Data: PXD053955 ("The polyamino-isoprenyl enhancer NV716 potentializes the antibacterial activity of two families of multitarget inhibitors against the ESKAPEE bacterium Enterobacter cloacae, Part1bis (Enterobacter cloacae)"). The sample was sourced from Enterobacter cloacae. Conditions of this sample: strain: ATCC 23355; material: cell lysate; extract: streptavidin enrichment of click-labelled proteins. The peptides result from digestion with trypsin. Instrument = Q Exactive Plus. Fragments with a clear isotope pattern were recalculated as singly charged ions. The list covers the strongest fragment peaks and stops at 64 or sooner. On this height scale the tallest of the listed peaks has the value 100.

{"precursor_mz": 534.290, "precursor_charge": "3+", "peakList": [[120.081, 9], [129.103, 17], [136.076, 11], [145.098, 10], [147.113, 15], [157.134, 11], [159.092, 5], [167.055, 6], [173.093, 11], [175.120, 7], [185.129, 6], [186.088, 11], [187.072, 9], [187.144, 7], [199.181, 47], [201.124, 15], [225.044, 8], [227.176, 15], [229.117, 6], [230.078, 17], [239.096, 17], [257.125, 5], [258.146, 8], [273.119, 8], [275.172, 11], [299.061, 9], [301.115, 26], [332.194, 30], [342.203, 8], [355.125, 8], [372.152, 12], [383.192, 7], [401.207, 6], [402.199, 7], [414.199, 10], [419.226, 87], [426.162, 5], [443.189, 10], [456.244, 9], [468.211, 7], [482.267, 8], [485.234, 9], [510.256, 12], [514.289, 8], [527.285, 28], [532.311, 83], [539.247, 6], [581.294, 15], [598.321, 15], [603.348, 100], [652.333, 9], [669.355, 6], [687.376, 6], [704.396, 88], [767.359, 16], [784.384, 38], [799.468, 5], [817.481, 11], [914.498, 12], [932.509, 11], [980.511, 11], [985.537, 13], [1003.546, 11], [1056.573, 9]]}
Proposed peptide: LLDNAAADLTAISGQK (confident)
PTMs: none
Theoretical neutral mass: 1599.8468 Da
Share of listed intensity explained: 86%
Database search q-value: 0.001
Neutral mass: 1599.848 Da
Stretches of unproven order: none
Explained peaks: 129.103 -> y1-H2O, 145.098 -> internal TA-CO, 147.113 -> y1, 157.134 -> internal AI-CO, 173.093 -> internal TA, 185.129 -> internal AI, 186.088 -> internal NA, 187.072 -> internal AD, 199.181 -> a2, 201.124 -> internal IS, 227.176 -> b2, 229.117 -> internal LD, 230.078 -> internal DN, 257.125 -> internal NAA, 258.146 -> y2-NH3, 273.119 -> internal SGQ, 275.172 -> y2, 301.115 -> internal DNA, 332.194 -> y3, 342.203 -> b3, 372.152 -> internal DNAA, 401.207 -> internal ADLT, 402.199 -> y4-NH3, 414.199 -> internal LDNA, 419.226 -> y4, 456.244 -> b4, 510.256 -> b5-NH3, 527.285 -> b5, 532.311 -> y5, 581.294 -> b6-NH3, 598.321 -> b6, 603.348 -> y6, 652.333 -> b7-NH3, 669.355 -> b7, 687.376 -> y7-NH3, 704.396 -> y7, 767.359 -> b8-NH3, 784.384 -> b8, 799.468 -> y8-H2O, 817.481 -> y8, 914.498 -> y9-H2O, 932.509 -> y9, 980.511 -> b10-H2O, 985.537 -> y10-H2O, 1003.546 -> y10, 1056.573 -> y11-H2O